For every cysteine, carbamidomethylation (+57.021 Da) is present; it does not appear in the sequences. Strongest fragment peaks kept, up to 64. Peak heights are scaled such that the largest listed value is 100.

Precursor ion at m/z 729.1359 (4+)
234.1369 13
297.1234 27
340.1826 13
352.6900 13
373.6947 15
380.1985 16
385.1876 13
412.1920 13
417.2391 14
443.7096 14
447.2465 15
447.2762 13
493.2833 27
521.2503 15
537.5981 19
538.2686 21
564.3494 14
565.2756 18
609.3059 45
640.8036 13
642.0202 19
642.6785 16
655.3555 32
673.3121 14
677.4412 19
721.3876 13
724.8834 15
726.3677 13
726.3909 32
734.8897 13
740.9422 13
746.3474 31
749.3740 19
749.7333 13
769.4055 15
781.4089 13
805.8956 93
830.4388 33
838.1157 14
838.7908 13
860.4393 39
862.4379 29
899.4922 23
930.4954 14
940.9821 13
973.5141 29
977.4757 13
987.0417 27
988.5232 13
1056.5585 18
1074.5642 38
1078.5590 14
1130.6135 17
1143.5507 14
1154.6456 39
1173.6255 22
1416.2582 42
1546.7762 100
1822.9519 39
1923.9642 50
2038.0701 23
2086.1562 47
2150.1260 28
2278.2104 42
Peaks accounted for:
- 655.36: y5
- 726.39: y6
- 805.90: y14++
- 537.60: y14+++
- 862.44: y15++
- 1822.95: y16
- 1923.96: y17
- 2150.13: y19
- 385.19: b4
- 521.25: y9-H2O++
- 1546.78: y14-CH4SO
- 830.44: y15-CH4SO++
- 2086.16: y19-CH4SO
- 297.12: b3-NH3
- 609.31: b6-H2O
- 746.35: b7-H2O
- 860.44: b8-NH3
- 973.51: b9-NH3
- 1074.56: b10-NH3
- 1173.63: b11-NH3
- 724.88: parent-NH3++++
- 380.20: EIH internal
- 412.19: TYF internal
- 493.28: EIHL internal
Best hit: QANAEIHLLTVLPGIHM[Oxidation]SM[Oxidation]VATYFPK
Probability: 75%
Other contenders: QANAEIHLLTVLP[Oxidation]GIHMSM[Oxidation]VATYFPK - 10%; QANAEIHLLTVLP[Oxidation]GIHM[Oxidation]SMVATYFPK - 5%

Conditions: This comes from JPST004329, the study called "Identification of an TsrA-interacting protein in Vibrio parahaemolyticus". Digestion protease: trypsin.